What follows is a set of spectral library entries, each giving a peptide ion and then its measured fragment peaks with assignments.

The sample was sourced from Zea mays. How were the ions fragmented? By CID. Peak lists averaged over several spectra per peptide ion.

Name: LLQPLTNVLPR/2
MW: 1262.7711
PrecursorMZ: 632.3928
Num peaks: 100
199.177 22 a2
227.172 20 b2
228.205 18
255.134 23 y2-17
261.116 20
272.180 22
294.177 18
327.239 18 a3
342.245 19
353.215 18
355.229 91 b3
361.146 17
385.249 37
385.253 51 y3
416.166 18
422.229 20
452.289 18 b4
455.285 43 y8^2
455.777 37
456.272 50
459.765 24
460.276 24
474.234 25
484.315 59 y4
485.225 19
486.209 27
489.258 21
491.239 21
501.294 26
501.775 27
509.761 20
510.294 100 y9-18^2
511.307 75
519.307 43 y9^2
520.301 18
524.260 19
526.289 33
537.371 20
538.324 24
539.334 23
556.817 24
558.322 31
571.231 23
586.265 20
592.308 18
594.344 19
598.357 128 y5
601.365 19
615.033 24
619.298 20
624.392 25
624.810 26
625.335 25
636.324 124
642.336 43
651.407 115
652.402 31
653.317 20
660.360 19
681.886 24
687.393 58
699.406 304 y6
748.364 20
758.426 57
767.666 20
795.464 19 y7-17
803.360 17
812.489 105 y7
814.489 17
815.344 23
821.975 37
822.456 17
827.530 20
831.498 67
832.436 19
846.449 18
848.423 76
849.366 26
849.512 75
850.396 19
851.515 20 a8
859.458 33
861.483 22
867.513 18
879.523 39 b8
880.550 23
886.487 18
909.540 999 y8
910.482 27
920.491 21
930.518 72
931.505 60
931.581 23
993.625 18
1005.499 29
1020.570 55 y9-17
1021.579 59 y9-17+i
1031.567 22
1037.598 150 y9
1200.601 19
Conf.: confident, 99%

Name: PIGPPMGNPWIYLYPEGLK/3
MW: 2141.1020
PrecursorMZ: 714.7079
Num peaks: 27
256.137 83
431.210 119
491.757 62 y8^2
501.740 85
510.251 280
524.249 173
543.305 480 y5
554.232 66
580.790 150
593.302 114 b6
650.324 119 b7
689.862 188 y11^2
706.365 700 y6
719.347 92
736.367 50 a8
747.337 113 b8-17
764.364 999 b8
819.449 515 y7
844.393 34 b9-17
861.417 75 b9
930.440 29
982.511 907 y8
1030.471 50 b10-17
1031.516 66
1047.492 296 b10
1095.592 364 y9
1160.578 143 b11
Conf.: confident, 99%

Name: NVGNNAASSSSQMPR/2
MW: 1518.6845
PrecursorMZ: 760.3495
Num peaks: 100
304.125 75
340.160 117
382.159 73
385.172 70 b4
394.135 92
403.210 92 y3
411.198 80
428.169 88
428.224 55
459.269 64
476.688 121
482.195 61 b5-17
490.217 91
491.136 88
492.206 78
497.214 94
499.178 55
499.220 273 b5
509.254 73
525.234 62
531.272 72 y4
536.203 68
542.215 77
553.221 70 b6-17
554.237 119
556.194 79
561.897 135
562.215 108
570.247 116 b6
590.219 81
616.762 52 y12-17^2
618.290 170 y5
625.263 108 y12^2
626.276 57
636.285 70
640.307 93
653.782 88 y13^2
660.318 119
661.303 85
669.830 81
676.248 82
678.333 86
681.246 71
688.310 55 y6-17
692.339 56
693.260 55
699.798 56
700.399 63
700.795 106
701.313 85
705.322 158 y6
706.854 460
706.986 75
708.321 69
708.820 103
711.334 111
712.302 55
716.308 88
717.267 54
723.801 80
729.406 90
737.216 73
743.268 135
743.817 156
751.338 81 precursor-18^2
751.826 97 precursor-17^2
752.332 118 precursor-17^2+i
752.835 133 precursor-17^2+2i
762.279 96
771.397 59
781.296 69
792.360 529 y7
794.356 82
806.899 134
879.393 584 y8
880.481 98
883.546 61
910.302 66
919.407 107
950.423 999 y9
961.384 77
962.211 58
981.900 76
989.449 55 b11
991.430 58
1021.456 216 y10
1022.467 235 y10+i
1031.417 61
1035.423 117
1055.455 57
1075.537 120
1117.451 107 b12
1118.474 76 y11-17
1135.502 249 y11
1145.497 74
1232.502 66 y12-17
1238.324 57
1250.548 132
1306.577 124 y13
1308.568 112
Conf.: confident, 99%